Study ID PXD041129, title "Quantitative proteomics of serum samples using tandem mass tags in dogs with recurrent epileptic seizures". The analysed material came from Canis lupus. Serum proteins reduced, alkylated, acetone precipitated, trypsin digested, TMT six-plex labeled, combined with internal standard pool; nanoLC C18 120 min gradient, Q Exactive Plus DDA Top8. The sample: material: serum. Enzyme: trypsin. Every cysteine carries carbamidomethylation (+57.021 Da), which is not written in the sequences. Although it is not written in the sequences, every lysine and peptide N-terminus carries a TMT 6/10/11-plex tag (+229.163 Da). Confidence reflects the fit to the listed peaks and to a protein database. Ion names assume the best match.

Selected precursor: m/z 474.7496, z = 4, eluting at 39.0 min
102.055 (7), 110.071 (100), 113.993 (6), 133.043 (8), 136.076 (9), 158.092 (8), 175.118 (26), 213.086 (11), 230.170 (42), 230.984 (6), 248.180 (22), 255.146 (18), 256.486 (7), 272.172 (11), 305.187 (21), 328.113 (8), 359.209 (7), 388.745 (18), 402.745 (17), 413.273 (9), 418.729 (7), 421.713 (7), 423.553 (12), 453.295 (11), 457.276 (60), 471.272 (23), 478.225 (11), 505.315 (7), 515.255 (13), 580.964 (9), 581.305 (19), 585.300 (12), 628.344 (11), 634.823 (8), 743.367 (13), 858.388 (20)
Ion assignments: y1 175.118, y2 272.172, y4 515.255, y5 628.344, y6 743.367, y7 858.388, y8^2+ 478.225, b3^2+ 402.745, b4^2+ 471.272, b7^2+ 634.823, b7^3+ 423.553, y1-NH3 158.092, y2-NH3 255.146, internal-PD 213.086, internal-PDD 328.113, immonium E 102.055, immonium H 110.071, immonium C(cam) 133.043, intact tag 230.170
Call: KGCHPDDIENPR (firm, 99%)
Chemical formula: C74[13C]8H132N22[15N]2O25S
Calculated mass: 1894.9725 Da
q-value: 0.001
From protein: Integrin beta (ITGB1, A0A8C0N387)
Residues: 73-84
Taxon: Canis lupus